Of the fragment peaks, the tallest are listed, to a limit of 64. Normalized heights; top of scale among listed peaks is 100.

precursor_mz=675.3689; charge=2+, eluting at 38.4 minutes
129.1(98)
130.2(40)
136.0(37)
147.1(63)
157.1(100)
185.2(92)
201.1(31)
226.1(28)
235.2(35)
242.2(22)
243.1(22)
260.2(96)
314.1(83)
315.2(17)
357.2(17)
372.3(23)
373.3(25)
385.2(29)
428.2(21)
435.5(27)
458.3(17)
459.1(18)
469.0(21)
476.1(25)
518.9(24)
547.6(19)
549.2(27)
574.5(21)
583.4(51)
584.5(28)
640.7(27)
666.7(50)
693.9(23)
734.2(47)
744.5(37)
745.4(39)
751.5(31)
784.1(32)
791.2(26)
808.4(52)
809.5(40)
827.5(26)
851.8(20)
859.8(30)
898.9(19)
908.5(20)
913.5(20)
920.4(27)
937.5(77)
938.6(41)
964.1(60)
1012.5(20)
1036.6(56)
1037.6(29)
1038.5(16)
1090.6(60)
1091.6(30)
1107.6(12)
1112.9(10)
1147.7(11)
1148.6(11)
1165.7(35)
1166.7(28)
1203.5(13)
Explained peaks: 147.1 -> y1 +K, 260.2 -> y2 +I, 751.5 -> y6, 808.4 -> y7 +G, 937.5 -> y8 +E, 1036.6 -> y9 +V, 518.9 -> y9^2+, 1165.7 -> y10 +E, 583.4 -> y10^2+, 185.2 -> b2 +AL, 314.1 -> b3 +E, 1090.6 -> b10, 129.1 -> y1-H2O, 242.2 -> y2-H2O, 357.2 -> y3-H2O, 458.3 -> y4-H2O, 1148.6 -> y10-NH3, 574.5 -> y10-H2O^2+, 157.1 -> a2, 385.2 -> a4, 666.7 -> p-H2O^2+, 938.6 -> y8 iso1, 1037.6 -> y9 iso1, 1091.6 -> b10 iso1, 1166.7 -> y10 iso1
Likeliest peptide: ALEVEGFKTDIK (0.99)
Calculated mass: 1348.7238 Da
Mass error: -0.4 ppm
Residues the ladder does not order: A1-L2, F7-D10

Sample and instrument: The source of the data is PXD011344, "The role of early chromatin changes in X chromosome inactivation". Sample from Mus musculus. Sample conditions: strain: TX1072 female embryonic stem cell line or derived clone; material: embryonic stem cell nuclear extract; extract: anti-FLAG immunoprecipitation, on-bead digest. The protease used was trypsin. Instrument: Orbitrap Fusion; fragmentation: HCD. Low-resolution MS/MS; allow 0.5 m/z on fragment masses.